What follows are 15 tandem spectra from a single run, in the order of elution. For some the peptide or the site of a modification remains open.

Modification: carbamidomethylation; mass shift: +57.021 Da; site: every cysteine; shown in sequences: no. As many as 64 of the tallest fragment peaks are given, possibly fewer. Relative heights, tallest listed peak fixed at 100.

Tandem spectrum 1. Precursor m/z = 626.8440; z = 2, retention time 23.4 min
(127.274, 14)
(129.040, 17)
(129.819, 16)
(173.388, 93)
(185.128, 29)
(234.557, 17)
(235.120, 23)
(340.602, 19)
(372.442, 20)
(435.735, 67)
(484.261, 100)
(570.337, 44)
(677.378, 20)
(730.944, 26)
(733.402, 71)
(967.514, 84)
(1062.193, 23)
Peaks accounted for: 570.337: y5, 733.402: y6 +Y, 435.735: y7++ +H, 967.514: y8 +P, 484.261: y8++, 185.128: b2 +AL, 235.120: PH internal
Sequences that fit:
  ALTPHYGPLQR (0.99)
Elemental formula: C57H89N17O15
Mass error: +0.8 ppm
Peptide ends: one end was not made by the enzyme

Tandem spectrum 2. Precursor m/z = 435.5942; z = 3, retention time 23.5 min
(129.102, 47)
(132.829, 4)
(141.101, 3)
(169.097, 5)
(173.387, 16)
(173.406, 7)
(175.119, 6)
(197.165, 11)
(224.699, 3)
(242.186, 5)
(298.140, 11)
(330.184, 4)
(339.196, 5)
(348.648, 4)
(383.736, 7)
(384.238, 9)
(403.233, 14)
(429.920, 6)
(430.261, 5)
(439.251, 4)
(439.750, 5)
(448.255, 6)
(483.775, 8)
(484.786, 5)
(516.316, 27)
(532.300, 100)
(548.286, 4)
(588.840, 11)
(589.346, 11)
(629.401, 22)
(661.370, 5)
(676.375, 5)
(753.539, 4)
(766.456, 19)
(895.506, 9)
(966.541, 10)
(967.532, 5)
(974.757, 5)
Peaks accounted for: 175.119: y1 +R, 403.233: y3 +VE, 516.316: y4 +L, 629.401: y5 +L, 766.456: y6 +H, 383.736: y6++, 895.506: y7 +E, 448.255: y7++, 966.541: y8 +A, 483.775: y8++, 532.300: y9++ +P, 588.840: y10++ +L, 242.186: b2 +KL, 676.375: b6, 439.251: y7-H2O++, 330.184: b6-NH3++, 429.920: p-NH3+++, 141.101: PA-CO internal, 169.097: PA internal, 298.140: PAE internal, 548.286: PAEHL internal, 661.370: PAEHLL internal, 439.750: y7-H2O++ isotope, 589.346: y10++ isotope
Sequences that fit:
  KLPAEHLLVER (0.99)
Elemental formula: C59H101N17O16
Mass error: -0.3 ppm
Peptide ends: one end was not made by the enzyme

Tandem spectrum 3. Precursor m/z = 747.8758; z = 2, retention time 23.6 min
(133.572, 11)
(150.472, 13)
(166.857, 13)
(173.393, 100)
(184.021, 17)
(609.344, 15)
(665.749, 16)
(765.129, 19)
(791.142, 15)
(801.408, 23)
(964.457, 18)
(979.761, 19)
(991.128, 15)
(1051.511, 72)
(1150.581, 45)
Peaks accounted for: 801.408: y7, 964.457: y8 +Y, 1051.511: y9 +S, 1150.581: y10 +V
Sequences that fit:
  GSSLVSYHLSSTEK (0.90)
Elemental formula: C64H103N17O24
Mass error: +0.6 ppm
Peptide ends: one end was not made by the enzyme

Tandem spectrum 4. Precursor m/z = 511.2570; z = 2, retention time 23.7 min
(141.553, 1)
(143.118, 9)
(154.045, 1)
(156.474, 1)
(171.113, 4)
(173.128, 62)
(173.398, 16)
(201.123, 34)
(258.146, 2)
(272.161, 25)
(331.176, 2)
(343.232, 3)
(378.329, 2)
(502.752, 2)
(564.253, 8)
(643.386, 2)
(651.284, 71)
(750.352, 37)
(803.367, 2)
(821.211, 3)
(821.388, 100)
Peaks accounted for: 564.253: y4, 651.284: y5 +S, 750.352: y6 +V, 821.388: y7 +A, 201.123: b2 +SI, 272.161: b3 +A, 173.128: a2, 143.118: AV-CO internal, 171.113: AV internal, 258.146: AVS internal
Sequences that fit:
  SIAVSNW(diox)GR (0.85)
Elemental formula: C43H68N14O15
Mass error: +0.6 ppm

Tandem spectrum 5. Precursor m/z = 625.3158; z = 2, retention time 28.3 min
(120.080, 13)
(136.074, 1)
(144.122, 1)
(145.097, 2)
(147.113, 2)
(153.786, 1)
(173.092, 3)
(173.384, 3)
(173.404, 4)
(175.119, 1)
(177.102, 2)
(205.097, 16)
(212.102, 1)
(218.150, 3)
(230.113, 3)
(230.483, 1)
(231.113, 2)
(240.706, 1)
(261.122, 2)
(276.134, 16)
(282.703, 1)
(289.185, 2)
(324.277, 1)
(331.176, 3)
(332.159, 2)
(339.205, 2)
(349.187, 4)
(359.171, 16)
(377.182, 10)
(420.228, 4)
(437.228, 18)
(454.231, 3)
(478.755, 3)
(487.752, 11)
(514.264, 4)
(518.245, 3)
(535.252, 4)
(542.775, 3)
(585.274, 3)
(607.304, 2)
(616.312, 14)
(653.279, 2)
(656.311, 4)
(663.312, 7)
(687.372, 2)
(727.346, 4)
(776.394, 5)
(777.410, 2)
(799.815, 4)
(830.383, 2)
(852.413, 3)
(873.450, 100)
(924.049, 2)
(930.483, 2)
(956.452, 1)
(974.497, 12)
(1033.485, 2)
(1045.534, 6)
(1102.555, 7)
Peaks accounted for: 147.113: y1 +K, 218.150: y2 +A, 289.185: y3 +A, 420.228: y4 +M, 535.252: y5 +N(deam), 663.312: y6 +Q, 332.159: y6++, 776.394: y7 +I, 873.450: y8 +P, 437.228: y8++, 974.497: y9 +T, 487.752: y9++, 1045.534: y10 +A, 1102.555: y11 +G, 205.097: b2 +FG, 276.134: b3 +A, 377.182: b4 +T, 514.264: y10-H2O++, 542.775: y11-H2O++, 359.171: b4-H2O, 177.102: a2, 349.187: a4, 616.312: p-H2O++, 145.097: AT-CO internal, 173.092: AT internal, 212.102: GAT-H2O internal, 230.113: GAT internal, 339.205: PIQ internal, 454.231: PIQN(deam) internal, 585.274: PIQN(deam)M internal, 656.311: PIQN(deam)MA internal, 120.080: imm(F)
Sequences that fit:
  FGATPIQN(deam)MAAK (0.90)
  FGATPIQ(deam)NMAAK (0.05)
The doubt is over which residue is modified.
Elemental formula: C55H88N14O17S
Mass error: -0.2 ppm

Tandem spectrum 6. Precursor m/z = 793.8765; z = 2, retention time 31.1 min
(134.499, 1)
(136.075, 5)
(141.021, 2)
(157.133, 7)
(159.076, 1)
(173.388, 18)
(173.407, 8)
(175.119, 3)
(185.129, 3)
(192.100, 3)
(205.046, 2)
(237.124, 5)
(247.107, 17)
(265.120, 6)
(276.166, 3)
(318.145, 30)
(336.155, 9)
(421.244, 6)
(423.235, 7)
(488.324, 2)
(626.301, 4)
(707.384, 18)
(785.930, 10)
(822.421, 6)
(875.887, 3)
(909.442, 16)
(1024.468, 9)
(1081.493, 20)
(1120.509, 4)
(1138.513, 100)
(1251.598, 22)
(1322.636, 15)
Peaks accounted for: 175.119: y1 +R, 276.166: y2 +T, 423.235: y3 +F, 707.384: y6 +GNI, 909.442: y8 +SD, 1024.468: y9 +D, 1081.493: y10 +G, 1138.513: y11 +G, 1251.598: y12 +I, 626.301: y12++, 1322.636: y13 +A, 265.120: b2 +YT, 336.155: b3 +A, 1120.509: y11-H2O, 247.107: b2-H2O, 318.145: b3-H2O, 237.124: a2, 157.133: AI-CO internal, 185.129: AI internal, 136.075: imm(Y)
Sequences that fit:
  YTAIGGDSDGNIFTR (0.99)
Elemental formula: C68H103N19O25
Mass error: +0.8 ppm
Peptide ends: one end was not made by the enzyme

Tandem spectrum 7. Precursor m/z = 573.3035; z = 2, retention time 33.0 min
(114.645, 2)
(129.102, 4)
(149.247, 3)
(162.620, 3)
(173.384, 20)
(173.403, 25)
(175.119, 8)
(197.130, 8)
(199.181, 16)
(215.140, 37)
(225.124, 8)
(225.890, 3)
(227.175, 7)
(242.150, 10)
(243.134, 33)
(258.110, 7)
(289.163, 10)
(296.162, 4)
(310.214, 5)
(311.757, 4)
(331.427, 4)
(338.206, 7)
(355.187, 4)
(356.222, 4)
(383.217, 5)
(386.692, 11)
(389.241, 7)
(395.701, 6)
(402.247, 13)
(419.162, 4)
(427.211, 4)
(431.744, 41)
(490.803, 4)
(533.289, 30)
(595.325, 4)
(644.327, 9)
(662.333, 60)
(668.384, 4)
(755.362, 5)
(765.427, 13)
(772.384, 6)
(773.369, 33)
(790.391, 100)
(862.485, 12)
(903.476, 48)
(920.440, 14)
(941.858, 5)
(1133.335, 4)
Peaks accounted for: 175.119: y1 +R, 289.163: y2 +N, 402.247: y3 +L, 533.289: y4 +M, 662.333: y5 +Q(deam), 790.391: y6 +Q, 395.701: y6++, 903.476: y7 +I, 243.134: b2 +EL, 356.222: b3 +I, 773.369: y6-NH3, 225.124: b2-H2O, 338.206: b3-H2O, 215.140: a2, 199.181: LI-CO internal, 227.175: LI internal, 242.150: IQ internal, 258.110: QQ(deam) internal
Sequences that fit:
  ELIQQ(deam)MLNR (0.99)
Elemental formula: C48H84N14O16S
Mass error: +1.2 ppm

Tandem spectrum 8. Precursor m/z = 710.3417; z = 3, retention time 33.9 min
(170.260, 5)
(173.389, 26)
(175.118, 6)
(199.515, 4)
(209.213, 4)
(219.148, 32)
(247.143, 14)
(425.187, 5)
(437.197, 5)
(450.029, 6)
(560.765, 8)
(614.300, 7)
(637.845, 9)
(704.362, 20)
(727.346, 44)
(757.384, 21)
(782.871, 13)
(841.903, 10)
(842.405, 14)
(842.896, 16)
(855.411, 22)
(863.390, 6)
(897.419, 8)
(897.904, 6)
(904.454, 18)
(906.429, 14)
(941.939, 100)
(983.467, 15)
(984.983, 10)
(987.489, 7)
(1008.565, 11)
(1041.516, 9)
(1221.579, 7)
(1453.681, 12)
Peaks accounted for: 175.118: y1 +R, 757.384: y7, 904.454: y8 +F, 1041.516: y9 +H, 614.300: y10++ +W, 1453.681: y12 +PE, 727.346: y12++, 841.903: y14++ +TQ, 906.429: y15++ +Q(deam), 941.939: y16++ +A, 247.143: b2 +FV, 782.871: y13-NH3++, 897.419: y15-H2O++, 897.904: y15-NH3++, 219.148: a2, 842.405: y14++ isotope
Sequences that fit:
  FVAQ(deam)TQPEWHFPADEGLR (0.70)
  FVAQTQ(deam)PEWHFPADEGLR (0.25)
The doubt is over which residue is modified.

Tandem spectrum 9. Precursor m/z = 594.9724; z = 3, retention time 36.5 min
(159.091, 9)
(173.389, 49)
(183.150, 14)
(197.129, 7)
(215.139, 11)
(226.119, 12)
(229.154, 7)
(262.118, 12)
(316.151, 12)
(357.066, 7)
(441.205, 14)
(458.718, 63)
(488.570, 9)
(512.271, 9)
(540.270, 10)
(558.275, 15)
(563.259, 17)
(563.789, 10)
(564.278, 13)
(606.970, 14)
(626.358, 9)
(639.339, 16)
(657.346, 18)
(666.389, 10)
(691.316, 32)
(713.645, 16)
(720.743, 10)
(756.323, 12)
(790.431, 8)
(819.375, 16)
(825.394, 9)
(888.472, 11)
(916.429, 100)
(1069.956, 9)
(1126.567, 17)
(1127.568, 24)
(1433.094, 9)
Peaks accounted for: 563.259: y4, 691.316: y5 +Q, 819.375: y6 +Q, 916.429: y7 +P, 458.718: y7++, 1126.567: y9 +PL, 563.789: y9++, 558.275: b5, 657.346: b6 +V, 540.270: b5-H2O, 639.339: b6-H2O, 215.139: a2, 197.129: VP internal, 226.119: PQ internal, 316.151: TDV internal, 159.091: imm(W), 1127.568: y9 isotope
Sequences that fit:
  ELTDVVPLPQQSWDR (0.90)
Elemental formula: C79H123N21O26
Mass error: +0.3 ppm
Peptide ends: one end was not made by the enzyme

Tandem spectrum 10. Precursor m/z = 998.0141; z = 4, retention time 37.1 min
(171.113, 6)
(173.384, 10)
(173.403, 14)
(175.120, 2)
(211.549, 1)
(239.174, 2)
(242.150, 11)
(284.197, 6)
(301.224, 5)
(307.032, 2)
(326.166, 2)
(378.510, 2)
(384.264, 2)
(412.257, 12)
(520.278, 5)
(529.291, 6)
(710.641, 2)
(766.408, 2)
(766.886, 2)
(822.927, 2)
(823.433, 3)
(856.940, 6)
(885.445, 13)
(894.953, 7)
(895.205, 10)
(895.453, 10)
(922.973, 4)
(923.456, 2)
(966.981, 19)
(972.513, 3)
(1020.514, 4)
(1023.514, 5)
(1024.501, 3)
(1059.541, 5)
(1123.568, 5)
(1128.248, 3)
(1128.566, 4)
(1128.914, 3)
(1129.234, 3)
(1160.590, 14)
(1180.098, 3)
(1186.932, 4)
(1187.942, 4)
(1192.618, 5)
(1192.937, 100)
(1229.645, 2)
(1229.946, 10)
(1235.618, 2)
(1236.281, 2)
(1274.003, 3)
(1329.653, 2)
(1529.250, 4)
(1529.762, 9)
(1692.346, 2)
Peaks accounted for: 175.120: y1 +R, 529.291: y10++, 856.940: y16++, 885.445: y17++ +G, 966.981: y18++ +Y, 1023.514: y19++ +L, 1123.568: y21++ +EA, 1180.098: y22++ +L, 1529.250: y29++, 1128.248: y32+++ +PLD, 1160.590: y33+++ +P, 1192.937: y34+++ +P, 1235.618: y35+++ +Q, 171.113: b2 +VA, 284.197: b3 +L, 412.257: b4 +Q, 520.278: y10-H2O++, 384.264: a4, 242.150: LQ internal, 1529.762: y29++ isotope
Sequences that fit:
  VALQPPPLDGPKSEAELEALYGPNVTEDGIGGEEALRR at M+1 (0.90)
Elemental formula: C174H279N47O60

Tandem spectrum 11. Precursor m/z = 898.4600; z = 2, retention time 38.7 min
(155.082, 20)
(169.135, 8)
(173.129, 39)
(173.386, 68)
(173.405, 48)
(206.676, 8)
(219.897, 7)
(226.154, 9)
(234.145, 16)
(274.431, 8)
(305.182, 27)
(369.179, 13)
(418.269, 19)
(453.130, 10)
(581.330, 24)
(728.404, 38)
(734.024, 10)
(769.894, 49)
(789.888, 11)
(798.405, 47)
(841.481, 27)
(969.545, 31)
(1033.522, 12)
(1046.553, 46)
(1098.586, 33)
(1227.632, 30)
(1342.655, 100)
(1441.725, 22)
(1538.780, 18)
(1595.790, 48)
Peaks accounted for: 234.145: y2 +SK, 305.182: y3 +A, 418.269: y4 +L, 581.330: y5 +Y, 728.404: y6 +F, 841.481: y7 +L, 969.545: y8 +Q, 1098.586: y9 +E, 1227.632: y10 +E, 1342.655: y11 +D, 1441.725: y12 +V, 1538.780: y13 +P, 769.894: y13++, 1595.790: y14 +G, 798.405: y14++, 789.888: y14-NH3++, 173.129: a2, 155.082: GP internal, 369.179: GPVD internal
Sequences that fit:
  TVGPVDEEQLFYLASK (0.99)
Elemental formula: C82H126N18O27
Mass error: +0.8 ppm
Peptide ends: one end was not made by the enzyme

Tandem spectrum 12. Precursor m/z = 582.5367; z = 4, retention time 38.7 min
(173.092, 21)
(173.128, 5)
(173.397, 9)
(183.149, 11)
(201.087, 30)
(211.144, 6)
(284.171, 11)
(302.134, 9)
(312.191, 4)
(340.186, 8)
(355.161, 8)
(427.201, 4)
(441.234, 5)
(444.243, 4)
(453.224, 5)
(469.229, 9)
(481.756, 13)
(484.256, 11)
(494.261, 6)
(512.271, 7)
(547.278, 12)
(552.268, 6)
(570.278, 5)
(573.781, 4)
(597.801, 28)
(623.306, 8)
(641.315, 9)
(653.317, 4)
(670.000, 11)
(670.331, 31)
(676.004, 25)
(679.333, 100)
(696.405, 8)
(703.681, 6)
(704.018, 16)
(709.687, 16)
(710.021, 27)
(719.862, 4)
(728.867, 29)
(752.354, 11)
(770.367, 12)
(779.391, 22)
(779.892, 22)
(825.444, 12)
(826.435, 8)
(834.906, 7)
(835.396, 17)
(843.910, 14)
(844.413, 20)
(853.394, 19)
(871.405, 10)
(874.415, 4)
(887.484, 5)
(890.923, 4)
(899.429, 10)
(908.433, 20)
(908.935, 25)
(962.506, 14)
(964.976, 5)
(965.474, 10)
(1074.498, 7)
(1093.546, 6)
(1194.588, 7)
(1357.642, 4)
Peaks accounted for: 284.171: y2 +HK, 484.256: y4 +AE, 696.405: y6 +LV, 825.444: y7 +E, 962.506: y8 +H, 481.756: y8++, 1093.546: y9 +M, 547.278: y9++, 1194.588: y10 +T, 597.801: y10++, 679.333: y11++ +Y, 453.224: y11+++, 728.867: y12++ +V, 779.391: y13++ +T, 843.910: y14++ +E, 908.433: y15++ +E, 964.976: y16++ +I, 676.004: y17+++ +P, 709.687: y18+++ +T, 201.087: b2 +AE, 302.134: b3 +T, 512.271: b5 +PI, 641.315: b6 +E, 871.405: b8 +ET, 670.331: y11-H2O++, 719.862: y12-H2O++, 834.906: y14-H2O++, 835.396: y14-NH3++, 899.429: y15-H2O++, 494.261: b5-H2O, 623.306: b6-H2O, 853.394: b8-H2O, 173.092: a2, 183.149: PI-CO internal, 211.144: PI internal, 312.191: TPI internal, 340.186: PIE internal, 441.234: ETPI internal, 469.229: PIEE internal, 570.278: PIEET internal, 710.021: y18+++ isotope, 779.892: y13++ isotope, 844.413: y14++ isotope, 908.935: y15++ isotope, 965.474: y16++ isotope
Sequences that fit:
  AETPIEETVYTMHELVAEHK (0.99)
Elemental formula: C102H159N25O35S
Mass error: +1.1 ppm
Peptide ends: one end was not made by the enzyme

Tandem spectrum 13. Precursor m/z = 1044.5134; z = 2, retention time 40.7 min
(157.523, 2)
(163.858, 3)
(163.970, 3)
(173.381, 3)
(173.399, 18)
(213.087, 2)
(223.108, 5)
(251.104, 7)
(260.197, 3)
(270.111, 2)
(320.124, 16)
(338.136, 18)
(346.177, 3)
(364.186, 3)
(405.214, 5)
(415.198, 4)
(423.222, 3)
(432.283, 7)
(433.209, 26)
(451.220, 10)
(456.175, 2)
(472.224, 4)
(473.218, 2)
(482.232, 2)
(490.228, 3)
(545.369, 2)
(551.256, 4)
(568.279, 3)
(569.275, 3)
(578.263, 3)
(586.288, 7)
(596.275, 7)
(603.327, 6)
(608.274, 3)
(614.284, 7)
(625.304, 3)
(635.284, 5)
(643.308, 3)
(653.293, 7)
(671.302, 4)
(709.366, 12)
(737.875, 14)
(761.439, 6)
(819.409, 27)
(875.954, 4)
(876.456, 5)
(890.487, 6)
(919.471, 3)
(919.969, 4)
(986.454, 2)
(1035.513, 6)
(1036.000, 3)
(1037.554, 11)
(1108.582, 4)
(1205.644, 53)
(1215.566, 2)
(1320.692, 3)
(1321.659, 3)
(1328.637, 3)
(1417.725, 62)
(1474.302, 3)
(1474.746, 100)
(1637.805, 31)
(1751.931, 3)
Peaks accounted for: 260.197: y2 +LK, 432.283: y4 +TA, 545.369: y5 +I, 761.439: y7 +SE, 890.487: y8 +Q(deam), 1037.554: y9 +F, 1108.582: y10 +A, 1205.644: y11 +P, 603.327: y11++, 1417.725: y13 +PD, 709.366: y13++, 1474.746: y14 +G, 737.875: y14++, 1637.805: y15 +Y, 819.409: y15++, 875.954: y16++ +L, 919.471: y17++ +S, 251.104: b2 +SY, 338.136: b3 +S, 451.220: b4 +L, 614.284: b5 +Y, 671.302: b6 +G, 320.124: b3-H2O, 433.209: b4-H2O, 596.275: b5-H2O, 653.293: b6-H2O, 223.108: a2, 423.222: a4, 586.288: a5, 643.308: a6, 1035.513: p-H2O++, 1036.000: p-NH3++, 213.087: PD internal, 270.111: GPD internal, 346.177: YSL-H2O internal, 364.186: YSL internal, 876.456: y16++ isotope, 919.969: y17++ isotope
Sequences that fit:
  SYSLYGPDPAFQ(deam)SEITALK (0.99)
Elemental formula: C96H142N20O32
Mass error: +1.1 ppm

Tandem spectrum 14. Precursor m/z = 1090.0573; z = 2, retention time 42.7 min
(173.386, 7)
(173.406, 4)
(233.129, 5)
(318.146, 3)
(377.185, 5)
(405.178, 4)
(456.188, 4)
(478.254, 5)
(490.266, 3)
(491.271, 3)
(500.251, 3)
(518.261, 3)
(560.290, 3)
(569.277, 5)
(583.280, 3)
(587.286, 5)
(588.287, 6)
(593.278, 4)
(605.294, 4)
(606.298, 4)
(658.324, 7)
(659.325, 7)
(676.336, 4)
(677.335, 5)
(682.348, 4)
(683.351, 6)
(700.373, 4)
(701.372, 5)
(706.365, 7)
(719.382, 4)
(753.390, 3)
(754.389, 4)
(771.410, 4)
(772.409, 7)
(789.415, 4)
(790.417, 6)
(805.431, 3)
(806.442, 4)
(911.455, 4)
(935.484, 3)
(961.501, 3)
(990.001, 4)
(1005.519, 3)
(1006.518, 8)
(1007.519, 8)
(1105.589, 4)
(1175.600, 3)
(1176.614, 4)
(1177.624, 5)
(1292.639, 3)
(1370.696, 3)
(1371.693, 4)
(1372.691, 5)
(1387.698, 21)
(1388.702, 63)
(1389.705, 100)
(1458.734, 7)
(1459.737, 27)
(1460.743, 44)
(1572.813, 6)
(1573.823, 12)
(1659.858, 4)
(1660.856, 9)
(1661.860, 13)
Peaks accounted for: none made
Sequences that fit: unassigned

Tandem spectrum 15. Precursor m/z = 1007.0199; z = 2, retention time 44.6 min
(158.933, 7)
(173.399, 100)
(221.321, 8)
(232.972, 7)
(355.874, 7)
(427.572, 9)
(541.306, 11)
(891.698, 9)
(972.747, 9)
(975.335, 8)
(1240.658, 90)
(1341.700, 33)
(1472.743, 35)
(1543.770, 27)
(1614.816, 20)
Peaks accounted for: 1240.658: y11, 1341.700: y12 +T, 1472.743: y13 +M, 1543.770: y14 +A, 1614.816: y15 +A, 541.306: b6
Sequences that fit:
  GEVLAAMTPLN(deam)ELEANIAR (0.45)
  GEVLAAMTPLNELEAN(deam)IAR (0.40)
The doubt is over which residue is modified.

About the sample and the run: Sample organism: Ferrimicrobium acidiphilum DSM 19497. Peptides were generated by digestion with trypsin. Recorded with HCD fragmentation (instrument: Orbitrap Fusion).